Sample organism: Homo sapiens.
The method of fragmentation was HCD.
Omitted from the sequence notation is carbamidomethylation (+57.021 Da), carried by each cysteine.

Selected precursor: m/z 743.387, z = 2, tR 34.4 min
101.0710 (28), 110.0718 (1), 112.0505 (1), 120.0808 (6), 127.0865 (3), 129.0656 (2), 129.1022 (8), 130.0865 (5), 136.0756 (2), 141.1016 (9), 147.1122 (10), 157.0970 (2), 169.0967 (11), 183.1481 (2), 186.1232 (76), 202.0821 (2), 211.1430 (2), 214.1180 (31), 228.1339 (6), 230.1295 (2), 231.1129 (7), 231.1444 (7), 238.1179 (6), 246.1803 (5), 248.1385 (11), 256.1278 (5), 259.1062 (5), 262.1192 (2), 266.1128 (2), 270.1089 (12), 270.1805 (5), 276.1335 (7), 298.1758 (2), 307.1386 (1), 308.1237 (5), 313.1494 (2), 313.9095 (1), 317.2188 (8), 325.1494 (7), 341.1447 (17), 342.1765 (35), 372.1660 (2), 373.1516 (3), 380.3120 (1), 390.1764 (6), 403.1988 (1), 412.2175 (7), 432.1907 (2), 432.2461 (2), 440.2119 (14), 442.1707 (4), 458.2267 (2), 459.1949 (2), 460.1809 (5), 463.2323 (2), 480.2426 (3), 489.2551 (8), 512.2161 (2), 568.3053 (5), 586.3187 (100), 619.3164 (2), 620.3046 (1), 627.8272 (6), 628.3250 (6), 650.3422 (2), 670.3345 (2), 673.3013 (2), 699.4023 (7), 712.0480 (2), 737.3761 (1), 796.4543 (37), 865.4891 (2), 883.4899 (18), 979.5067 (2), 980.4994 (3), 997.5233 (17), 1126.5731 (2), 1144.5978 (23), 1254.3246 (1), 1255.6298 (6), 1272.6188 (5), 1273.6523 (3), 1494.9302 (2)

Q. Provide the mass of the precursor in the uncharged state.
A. Subtract 1.00728 from the m/z and multiply the result by 2: 1484.759 Da.

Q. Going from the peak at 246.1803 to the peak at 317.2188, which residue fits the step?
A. Delta = 71.0385; match: alanine (A) (residue mass 71.0371).

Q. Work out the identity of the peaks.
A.
m/z 147.1122: y1 +K
m/z 246.1803: y2 +V
m/z 317.2188: y3 +A
m/z 432.2461: y4 +D
m/z 586.3187: y6 +PG
m/z 699.4023: y7 +L
m/z 796.4543: y8 +P
m/z 883.4899: y9 +S
m/z 1144.5978: y11 +FN
m/z 214.1180: b2 +NV
m/z 342.1765: b3 +Q
m/z 129.1022: y1-18
m/z 130.0865: y1-17
m/z 568.3053: y6-18
m/z 1126.5731: y11-18
m/z 1255.6298: y12-17
m/z 627.8272: y12-18^2
m/z 628.3250: y12-17^2
m/z 325.1494: b3-17
m/z 673.3013: b6-17
m/z 979.5067: b9-18
m/z 186.1232: a2
m/z 183.1481: int(PL-28)
m/z 202.0821: int(NS)
m/z 211.1430: int(PL)
m/z 228.1339: int(VQ)
m/z 248.1385: int(QF-28)
m/z 262.1192: int(FN)
m/z 270.1089: int(PGD)
m/z 276.1335: int(QF)
m/z 298.1758: int(SPL)
m/z 341.1447: int(PGDA)
m/z 390.1764: int(QFN)
m/z 412.2175: int(NSPL)
m/z 440.2119: int(PGDAV)
m/z 480.2426: int(PLPGD)
m/z 101.0710: imm Q
m/z 120.0808: imm F

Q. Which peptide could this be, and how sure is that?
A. NVQFNSPLPGDAVK - 0.99

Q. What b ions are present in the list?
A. b2 and b3.

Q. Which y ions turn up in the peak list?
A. y1, y2, y3, y4, y6, y7, y8, y9 and y11.